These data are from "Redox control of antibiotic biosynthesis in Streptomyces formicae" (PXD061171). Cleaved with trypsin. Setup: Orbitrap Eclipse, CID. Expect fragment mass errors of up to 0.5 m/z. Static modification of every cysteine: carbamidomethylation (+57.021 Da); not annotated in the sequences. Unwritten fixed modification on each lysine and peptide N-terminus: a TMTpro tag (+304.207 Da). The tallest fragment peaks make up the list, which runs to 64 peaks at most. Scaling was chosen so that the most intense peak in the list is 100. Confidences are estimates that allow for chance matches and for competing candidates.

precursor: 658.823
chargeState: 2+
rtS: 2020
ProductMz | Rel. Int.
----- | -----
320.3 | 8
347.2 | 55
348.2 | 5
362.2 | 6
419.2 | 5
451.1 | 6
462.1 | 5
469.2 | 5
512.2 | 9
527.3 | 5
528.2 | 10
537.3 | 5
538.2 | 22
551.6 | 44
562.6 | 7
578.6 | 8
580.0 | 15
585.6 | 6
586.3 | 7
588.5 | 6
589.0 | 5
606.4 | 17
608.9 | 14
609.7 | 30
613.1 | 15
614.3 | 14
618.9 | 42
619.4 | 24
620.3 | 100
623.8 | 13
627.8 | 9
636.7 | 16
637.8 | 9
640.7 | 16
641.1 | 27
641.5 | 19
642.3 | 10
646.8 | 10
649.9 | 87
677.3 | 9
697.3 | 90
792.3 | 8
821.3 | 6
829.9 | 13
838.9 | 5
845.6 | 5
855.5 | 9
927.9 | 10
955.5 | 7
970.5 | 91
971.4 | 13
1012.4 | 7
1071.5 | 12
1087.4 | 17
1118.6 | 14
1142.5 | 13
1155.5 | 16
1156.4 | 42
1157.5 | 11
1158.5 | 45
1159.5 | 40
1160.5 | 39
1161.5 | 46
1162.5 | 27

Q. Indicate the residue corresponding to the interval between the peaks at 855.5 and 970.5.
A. A difference of 115.0 is observed; it matches aspartate (D), residue mass 115.0.

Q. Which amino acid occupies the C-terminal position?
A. Arginine, R.

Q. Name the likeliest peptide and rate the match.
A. GYGDSADTAR
Confidence: 99%

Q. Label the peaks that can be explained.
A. y3 347.2, y4 462.1, y6 620.3, y8 792.3, y9 955.5, b1 362.2, b4 697.3, b6 855.5, b7 970.5, b8 1071.5, b9 1142.5, y9-18^2+ 469.2, precursor-18^2+ 649.9, b7 isotope 971.4

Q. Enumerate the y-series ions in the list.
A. y3, y4, y6, y8 and y9.